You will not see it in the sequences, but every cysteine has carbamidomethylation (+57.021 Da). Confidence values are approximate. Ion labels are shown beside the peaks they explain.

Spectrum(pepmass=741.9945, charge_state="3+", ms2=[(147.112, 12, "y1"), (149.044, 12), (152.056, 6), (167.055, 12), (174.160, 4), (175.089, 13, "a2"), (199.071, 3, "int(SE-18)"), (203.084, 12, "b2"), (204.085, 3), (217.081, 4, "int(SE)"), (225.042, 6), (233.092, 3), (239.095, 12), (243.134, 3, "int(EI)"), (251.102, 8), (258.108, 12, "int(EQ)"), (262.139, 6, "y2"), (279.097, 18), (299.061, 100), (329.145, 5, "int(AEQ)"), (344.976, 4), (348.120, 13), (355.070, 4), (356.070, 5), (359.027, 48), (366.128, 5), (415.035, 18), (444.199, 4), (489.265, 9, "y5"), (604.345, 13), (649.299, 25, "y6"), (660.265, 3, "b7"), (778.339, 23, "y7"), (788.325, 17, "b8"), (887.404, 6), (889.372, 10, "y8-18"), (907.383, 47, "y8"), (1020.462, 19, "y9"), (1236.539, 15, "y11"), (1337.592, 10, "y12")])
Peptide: MAGEAAEQVTSEIEECGGLDK [0.99]
Modified residues: only the fixed ones
Calculated mass: 2222.9671 Da
Bonds covered: 12 of 20
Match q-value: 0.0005
Observed mass: 2222.962 Da
Order taken from the database: M1-A2, G3-E7, S11-E12, G17-L19

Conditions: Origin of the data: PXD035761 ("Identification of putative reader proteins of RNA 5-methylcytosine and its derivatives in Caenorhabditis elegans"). Sample from Caenorhabditis elegans. Sample details: material: whole worm lysate, RNA bait pulldown; time: gravid adult; medium: NGM plates with E. coli HB101. The peptides come from proteins digested with trypsin. MS used: Q Exactive. Processing: isotope clusters collapsed and converted to charge 1; other peaks left as measured.